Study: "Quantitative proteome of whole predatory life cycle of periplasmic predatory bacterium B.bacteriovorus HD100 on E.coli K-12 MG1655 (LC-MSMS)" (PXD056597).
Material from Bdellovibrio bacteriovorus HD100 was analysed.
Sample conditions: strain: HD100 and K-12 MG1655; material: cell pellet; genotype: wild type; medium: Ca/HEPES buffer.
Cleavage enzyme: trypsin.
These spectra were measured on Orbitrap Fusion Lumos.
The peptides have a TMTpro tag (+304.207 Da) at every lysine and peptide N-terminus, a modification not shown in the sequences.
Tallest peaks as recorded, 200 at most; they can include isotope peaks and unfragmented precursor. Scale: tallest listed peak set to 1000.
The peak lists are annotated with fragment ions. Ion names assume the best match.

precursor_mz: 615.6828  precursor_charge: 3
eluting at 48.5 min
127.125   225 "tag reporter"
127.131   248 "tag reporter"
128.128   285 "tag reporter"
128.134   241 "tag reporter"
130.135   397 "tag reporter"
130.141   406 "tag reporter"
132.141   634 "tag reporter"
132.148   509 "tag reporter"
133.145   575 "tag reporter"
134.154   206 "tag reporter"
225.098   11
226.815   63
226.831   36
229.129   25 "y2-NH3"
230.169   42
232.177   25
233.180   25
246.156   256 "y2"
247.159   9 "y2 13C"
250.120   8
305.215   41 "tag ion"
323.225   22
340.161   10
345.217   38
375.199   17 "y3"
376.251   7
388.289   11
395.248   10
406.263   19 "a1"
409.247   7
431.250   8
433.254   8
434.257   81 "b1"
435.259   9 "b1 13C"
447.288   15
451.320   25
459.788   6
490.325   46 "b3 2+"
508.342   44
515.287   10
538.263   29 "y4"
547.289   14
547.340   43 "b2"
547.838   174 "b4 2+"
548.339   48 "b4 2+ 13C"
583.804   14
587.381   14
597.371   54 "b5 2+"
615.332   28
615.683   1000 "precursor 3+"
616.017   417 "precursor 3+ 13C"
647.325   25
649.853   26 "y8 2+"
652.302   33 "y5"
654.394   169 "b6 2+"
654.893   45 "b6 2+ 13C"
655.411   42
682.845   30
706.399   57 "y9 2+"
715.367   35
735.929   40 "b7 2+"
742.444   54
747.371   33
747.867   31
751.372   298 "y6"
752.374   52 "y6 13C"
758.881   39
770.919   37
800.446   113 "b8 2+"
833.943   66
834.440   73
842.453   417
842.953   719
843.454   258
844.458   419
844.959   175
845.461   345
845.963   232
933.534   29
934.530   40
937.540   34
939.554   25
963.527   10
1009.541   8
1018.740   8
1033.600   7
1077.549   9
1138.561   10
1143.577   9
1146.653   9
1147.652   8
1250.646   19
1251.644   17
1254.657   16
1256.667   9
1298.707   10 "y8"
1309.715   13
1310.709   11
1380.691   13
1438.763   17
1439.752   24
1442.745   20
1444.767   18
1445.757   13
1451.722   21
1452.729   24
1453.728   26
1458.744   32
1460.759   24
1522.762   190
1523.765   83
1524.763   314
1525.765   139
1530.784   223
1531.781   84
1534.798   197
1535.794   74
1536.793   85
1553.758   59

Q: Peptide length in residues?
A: It contains 10 residues.

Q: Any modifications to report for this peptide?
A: The answer is no.

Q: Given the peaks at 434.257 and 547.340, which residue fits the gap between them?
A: The gap equals 113.083 and corresponds to leucine or isoleucine (L/I), which has a residue mass of 113.084.

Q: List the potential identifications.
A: EIKDVNYEAR (99%)